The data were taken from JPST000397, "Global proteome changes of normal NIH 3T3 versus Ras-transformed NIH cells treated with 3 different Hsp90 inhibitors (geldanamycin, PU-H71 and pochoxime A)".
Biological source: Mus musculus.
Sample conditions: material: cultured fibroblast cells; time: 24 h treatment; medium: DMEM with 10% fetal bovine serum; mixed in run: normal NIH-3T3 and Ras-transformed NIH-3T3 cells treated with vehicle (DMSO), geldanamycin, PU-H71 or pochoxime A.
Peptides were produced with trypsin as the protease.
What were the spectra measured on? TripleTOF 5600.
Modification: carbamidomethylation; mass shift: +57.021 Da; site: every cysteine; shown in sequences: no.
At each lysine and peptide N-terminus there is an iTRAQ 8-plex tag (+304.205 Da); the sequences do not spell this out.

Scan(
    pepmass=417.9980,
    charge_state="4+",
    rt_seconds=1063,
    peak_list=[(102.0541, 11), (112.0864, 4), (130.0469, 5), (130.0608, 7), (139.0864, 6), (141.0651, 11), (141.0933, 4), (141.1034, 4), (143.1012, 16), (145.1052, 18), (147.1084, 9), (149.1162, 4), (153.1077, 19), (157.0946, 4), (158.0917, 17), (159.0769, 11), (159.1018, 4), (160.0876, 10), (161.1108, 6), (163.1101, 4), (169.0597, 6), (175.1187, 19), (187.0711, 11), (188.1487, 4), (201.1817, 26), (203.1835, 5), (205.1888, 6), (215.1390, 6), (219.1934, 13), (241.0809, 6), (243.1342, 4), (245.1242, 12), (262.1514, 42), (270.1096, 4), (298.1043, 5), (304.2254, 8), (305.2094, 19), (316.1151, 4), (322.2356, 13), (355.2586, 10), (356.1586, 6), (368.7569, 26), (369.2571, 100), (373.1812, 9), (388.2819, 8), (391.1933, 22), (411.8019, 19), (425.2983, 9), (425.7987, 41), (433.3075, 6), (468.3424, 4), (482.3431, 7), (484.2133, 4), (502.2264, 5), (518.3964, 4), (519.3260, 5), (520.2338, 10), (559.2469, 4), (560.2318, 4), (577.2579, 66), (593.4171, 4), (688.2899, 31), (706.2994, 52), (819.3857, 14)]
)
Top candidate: KLLEGEESR
P(correct): 99%
Mods: only the fixed ones; Calculated monoisotopic mass: 1667.9668 Da; Mass error: -2.3 ppm; Intensity explained: 62%; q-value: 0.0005; Measured neutral mass: 1667.963 Da; Order taken from the database: none
Marked peaks: 175.1187 y1, 262.1514 y2, 391.1933 y3, 520.2338 y4, 577.2579 y5, 706.2994 y6, 819.3857 y7, 369.2571 b1(2+), 425.7987 b2(2+), 482.3431 b3(2+), 158.0917 y1-NH3, 245.1242 y2-NH3, 373.1812 y3-H2O, 502.2264 y4-H2O, 559.2469 y5-H2O, 560.2318 y5-NH3, 688.2899 y6-H2O, 159.0769 int. EG-CO, 169.0597 int. EG-H2O, 187.0711 int. EG, 215.1390 int. LE-CO, 243.1342 int. LE, 298.1043 int. EGE-H2O, 316.1151 int. EGE, 102.0541 Imm-E, 112.0864 Imm-R-NH3, 305.2094 cleaved tag